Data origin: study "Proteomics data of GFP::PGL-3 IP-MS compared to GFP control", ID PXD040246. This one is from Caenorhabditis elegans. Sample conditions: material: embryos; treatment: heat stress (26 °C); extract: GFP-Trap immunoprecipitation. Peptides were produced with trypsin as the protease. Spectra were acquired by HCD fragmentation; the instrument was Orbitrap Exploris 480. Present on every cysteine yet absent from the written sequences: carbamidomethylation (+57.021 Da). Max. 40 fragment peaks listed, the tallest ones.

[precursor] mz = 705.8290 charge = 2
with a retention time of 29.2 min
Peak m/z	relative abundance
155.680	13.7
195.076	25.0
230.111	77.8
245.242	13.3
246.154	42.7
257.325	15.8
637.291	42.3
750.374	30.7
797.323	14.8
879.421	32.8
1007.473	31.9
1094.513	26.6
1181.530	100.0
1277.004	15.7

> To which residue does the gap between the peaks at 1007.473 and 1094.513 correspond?
Gap: 87.040 | Match: serine (S) | Residue mass: 87.032

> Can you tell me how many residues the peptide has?
The peptide has 12 residues.

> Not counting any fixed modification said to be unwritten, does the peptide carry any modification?
No, nothing to report.

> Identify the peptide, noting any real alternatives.
TQSSQELFEDAR
Conf.: 0.99

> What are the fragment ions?
1181.530 (y10), 230.111 (b2), 246.154 (y2), 637.291 (y5), 879.421 (y7), 1007.473 (y8), 750.374 (y6), 1094.513 (y9)

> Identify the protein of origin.
ATP-dependent DNA helicase (CELE_Y69H2.7, K8F7X9), residues 391 to 402.

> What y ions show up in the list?
y2, y5, y6, y7, y8, y9 and y10.

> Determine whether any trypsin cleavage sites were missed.
No site was missed.

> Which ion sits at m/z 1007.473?
The peak at m/z 1007.473 belongs to y8, i.e. the last 8 residues (QELFEDAR), charge 1+.